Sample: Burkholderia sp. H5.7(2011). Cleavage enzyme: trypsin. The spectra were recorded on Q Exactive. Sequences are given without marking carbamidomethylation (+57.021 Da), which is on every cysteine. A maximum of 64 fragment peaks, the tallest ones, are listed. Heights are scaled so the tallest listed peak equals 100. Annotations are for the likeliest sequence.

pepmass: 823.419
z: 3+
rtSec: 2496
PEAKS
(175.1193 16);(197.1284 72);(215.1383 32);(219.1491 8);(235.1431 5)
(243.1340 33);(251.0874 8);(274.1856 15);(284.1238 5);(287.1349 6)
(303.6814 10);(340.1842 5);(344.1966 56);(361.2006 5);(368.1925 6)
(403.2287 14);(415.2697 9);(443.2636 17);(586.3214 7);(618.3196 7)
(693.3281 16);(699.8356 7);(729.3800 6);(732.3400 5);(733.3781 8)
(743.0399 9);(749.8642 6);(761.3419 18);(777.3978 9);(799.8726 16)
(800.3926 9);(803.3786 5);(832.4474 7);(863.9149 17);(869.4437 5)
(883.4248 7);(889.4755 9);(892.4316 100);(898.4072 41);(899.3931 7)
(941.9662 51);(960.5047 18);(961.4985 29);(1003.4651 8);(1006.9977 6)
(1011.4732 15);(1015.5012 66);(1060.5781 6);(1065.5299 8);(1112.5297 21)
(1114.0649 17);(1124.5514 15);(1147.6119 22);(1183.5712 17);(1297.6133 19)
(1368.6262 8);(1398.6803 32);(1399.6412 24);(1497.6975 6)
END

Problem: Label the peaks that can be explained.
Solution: 175.1193: y1 | 197.1284: PV internal | 215.1383: a2 | 243.1340: b2 | 274.1856: y2 | 287.1349: TNA internal | 340.1842: b3 | 344.1966: PVF internal | 403.2287: y3 | 443.2636: PVFV internal | 586.3214: b5 | 699.8356: y12(2+) | 761.3419: y6 | 863.9149: y16(2+) | 883.4248: y17-H2O(2+) | 892.4316: y17(2+) | 898.4072: y7 | 941.9662: y18(2+) | 1006.9977: y19-NH3(2+) | 1011.4732: y8 | 1015.5012: y19(2+) | 1112.5297: y9 | 1183.5712: y10 | 1297.6133: y11 | 1398.6803: y12

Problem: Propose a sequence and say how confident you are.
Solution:
1. LEPVFVGGATVTNATLHNEDEVR (prob. 0.99)

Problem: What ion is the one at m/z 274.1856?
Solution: Identity of m/z 274.1856: y2 - the last 2 residues (VR), charge 1+.